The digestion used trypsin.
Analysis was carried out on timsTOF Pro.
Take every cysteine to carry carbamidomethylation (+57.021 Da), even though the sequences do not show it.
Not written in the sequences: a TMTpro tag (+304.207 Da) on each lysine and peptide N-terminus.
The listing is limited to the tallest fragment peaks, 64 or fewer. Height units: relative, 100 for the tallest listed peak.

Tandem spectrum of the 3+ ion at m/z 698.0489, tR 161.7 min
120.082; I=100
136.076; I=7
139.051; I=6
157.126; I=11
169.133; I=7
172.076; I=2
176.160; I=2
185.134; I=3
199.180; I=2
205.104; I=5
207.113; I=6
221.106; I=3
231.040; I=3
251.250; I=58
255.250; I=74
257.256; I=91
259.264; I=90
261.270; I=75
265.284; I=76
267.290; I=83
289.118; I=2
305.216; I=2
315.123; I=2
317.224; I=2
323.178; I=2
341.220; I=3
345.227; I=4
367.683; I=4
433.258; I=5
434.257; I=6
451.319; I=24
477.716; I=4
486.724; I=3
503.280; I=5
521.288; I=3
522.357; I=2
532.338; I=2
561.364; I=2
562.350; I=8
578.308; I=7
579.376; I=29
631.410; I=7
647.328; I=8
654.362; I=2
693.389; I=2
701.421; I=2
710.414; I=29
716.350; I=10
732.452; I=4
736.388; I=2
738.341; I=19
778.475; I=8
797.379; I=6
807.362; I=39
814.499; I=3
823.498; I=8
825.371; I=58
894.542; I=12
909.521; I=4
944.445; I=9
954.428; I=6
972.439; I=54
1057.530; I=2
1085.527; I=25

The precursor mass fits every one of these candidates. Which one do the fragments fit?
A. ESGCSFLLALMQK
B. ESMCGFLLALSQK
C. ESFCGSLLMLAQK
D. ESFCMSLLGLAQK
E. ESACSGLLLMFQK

Answer: A
Matched b and y ions: 12 for A, 4 for B, 7 for C, 4 for D and 4 for E.

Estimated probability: 0.99
Identified fragments: imm(F) = 120.082, intact tag = 305.216, b(1) = 434.257, y(1) = 451.319, b(2)-18 = 503.280, b(2) = 521.288, y(2)-18 = 561.364, y(2)-17 = 562.350, b(3) = 578.308, y(2) = 579.376, y(3)-17 = 693.389, y(3) = 710.414, b(4) = 738.341, a(5) = 797.379, b(5)-18 = 807.362, y(4) = 823.498, b(5) = 825.371, y(5) = 894.542, a(6) = 944.445, b(6)-18 = 954.428, b(6) = 972.439, a(7) = 1057.530, b(7) = 1085.527